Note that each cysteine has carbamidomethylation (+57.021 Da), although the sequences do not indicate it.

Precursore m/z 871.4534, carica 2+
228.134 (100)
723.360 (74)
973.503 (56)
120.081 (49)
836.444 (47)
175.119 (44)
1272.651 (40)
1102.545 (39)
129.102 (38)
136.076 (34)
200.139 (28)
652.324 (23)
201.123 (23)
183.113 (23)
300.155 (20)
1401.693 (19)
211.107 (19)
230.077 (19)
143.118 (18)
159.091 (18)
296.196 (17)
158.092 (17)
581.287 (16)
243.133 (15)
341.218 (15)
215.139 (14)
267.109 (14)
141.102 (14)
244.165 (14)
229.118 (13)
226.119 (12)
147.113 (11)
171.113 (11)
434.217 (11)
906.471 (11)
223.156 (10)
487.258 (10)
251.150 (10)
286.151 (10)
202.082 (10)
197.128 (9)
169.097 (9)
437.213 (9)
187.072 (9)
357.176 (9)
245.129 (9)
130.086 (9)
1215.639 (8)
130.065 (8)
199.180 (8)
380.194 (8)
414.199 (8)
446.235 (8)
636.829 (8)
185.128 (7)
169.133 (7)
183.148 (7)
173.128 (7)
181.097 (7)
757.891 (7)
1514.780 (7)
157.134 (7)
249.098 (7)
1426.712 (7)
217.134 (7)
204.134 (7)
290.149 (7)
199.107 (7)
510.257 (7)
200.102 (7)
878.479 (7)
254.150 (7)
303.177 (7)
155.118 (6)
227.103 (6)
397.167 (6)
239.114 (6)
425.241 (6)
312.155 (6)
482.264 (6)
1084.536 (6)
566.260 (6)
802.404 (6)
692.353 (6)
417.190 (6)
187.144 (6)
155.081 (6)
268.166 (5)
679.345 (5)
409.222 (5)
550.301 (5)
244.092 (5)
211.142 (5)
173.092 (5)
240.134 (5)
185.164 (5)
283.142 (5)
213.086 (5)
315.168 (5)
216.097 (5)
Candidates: {"LNLEGLEHIAAFMQR": 0.99}
Chemical formula: C77H124N22O22S; Intensity explained: 63%; Bond coverage: 13 of 14; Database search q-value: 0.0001; Organism: Escherichia coli; Order taken from the database: L1-N2
Explained peaks: 120.081 (Imm-F), 143.118 (GL-CO internal), 157.134 (IA-CO internal), 158.092 (y1-NH3), 171.113 (GL internal), 175.119 (y1), 185.128 (IA internal), 187.072 (EG internal), 200.139 (a2), 211.107 (b2-NH3), 215.139 (LE-CO internal), 223.156 (HI-CO internal), 228.134 (b2), 239.114 (EH-CO internal), 243.133 (LE internal), 249.098 (EH-H2O internal), 251.150 (HI internal), 267.109 (EH internal), 286.151 (y2-NH3), 290.149 (AAF internal), 300.155 (LEG internal), 303.177 (y2), 341.218 (b3), 357.176 (NLE internal), 380.194 (LEH internal), 414.199 (NLEG internal), 417.190 (y3-NH3), 434.217 (y3), 437.213 (GLEH internal), 487.258 (y8 2+), 510.257 (b5-NH3), 581.287 (y4), 636.829 (y11 2+), 652.324 (y5), 723.360 (y6), 757.891 (y13 2+), 836.444 (y7), 878.479 (a8), 906.471 (b8), 973.503 (y8), 1084.536 (y9-H2O), 1102.545 (y9), 1215.639 (y10), 1272.651 (y11), 1401.693 (y12), 1514.780 (y13)

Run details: The sample was obtained from Escherichia coli. The proteins were cleaved with trypsin. Run on Q Exactive, fragmented with HCD.